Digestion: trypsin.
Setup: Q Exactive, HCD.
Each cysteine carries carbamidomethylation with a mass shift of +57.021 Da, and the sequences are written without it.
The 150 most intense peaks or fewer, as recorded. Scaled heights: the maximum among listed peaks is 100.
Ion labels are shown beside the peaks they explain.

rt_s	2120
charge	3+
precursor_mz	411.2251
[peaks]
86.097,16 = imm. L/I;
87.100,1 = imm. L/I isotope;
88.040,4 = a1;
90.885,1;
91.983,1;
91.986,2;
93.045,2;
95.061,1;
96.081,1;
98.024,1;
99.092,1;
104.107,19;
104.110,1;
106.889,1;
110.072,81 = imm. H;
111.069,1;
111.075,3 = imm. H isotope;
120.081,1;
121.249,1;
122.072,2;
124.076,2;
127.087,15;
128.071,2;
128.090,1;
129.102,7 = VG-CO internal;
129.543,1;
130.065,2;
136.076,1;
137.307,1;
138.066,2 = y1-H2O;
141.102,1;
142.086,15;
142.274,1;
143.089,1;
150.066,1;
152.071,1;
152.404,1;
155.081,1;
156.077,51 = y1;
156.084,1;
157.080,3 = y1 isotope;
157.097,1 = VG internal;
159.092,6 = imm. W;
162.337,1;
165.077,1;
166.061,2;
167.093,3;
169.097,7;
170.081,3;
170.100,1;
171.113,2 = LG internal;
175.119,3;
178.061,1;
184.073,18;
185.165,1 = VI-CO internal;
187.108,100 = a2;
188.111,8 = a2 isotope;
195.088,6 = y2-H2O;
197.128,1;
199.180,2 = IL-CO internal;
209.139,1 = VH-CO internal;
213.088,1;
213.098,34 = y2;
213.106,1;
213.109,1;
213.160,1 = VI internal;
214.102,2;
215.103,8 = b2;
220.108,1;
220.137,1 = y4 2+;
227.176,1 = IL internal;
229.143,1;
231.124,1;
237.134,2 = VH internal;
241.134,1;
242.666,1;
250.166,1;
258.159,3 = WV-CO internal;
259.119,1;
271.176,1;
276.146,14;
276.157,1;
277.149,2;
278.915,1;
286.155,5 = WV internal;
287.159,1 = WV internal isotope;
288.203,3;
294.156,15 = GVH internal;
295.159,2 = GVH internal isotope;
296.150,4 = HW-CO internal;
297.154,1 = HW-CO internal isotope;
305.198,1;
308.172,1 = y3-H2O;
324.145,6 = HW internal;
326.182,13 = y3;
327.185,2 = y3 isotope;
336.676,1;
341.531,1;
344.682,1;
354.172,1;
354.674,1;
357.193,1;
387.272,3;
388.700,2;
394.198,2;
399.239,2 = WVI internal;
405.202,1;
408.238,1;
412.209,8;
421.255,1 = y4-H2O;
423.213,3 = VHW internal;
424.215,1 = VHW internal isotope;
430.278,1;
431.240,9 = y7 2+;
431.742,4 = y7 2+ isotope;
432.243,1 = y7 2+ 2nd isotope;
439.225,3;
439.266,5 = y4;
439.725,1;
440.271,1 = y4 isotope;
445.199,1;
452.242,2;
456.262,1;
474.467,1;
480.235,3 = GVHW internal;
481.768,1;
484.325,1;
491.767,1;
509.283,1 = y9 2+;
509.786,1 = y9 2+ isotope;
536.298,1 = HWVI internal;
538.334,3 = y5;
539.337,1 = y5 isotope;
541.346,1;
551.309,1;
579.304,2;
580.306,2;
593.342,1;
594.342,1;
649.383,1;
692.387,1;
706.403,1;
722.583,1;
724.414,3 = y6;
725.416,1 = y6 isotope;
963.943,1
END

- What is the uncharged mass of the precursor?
  Evaluating 3 × (m/z − 1.00728) gives 1230.653 Da.

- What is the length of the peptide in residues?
  11 residues in total.

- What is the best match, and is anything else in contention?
  DVGVHWVILGH (prob. 0.99)

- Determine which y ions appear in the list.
  y1, y2, y3, y4, y5, y6, y7 and y9.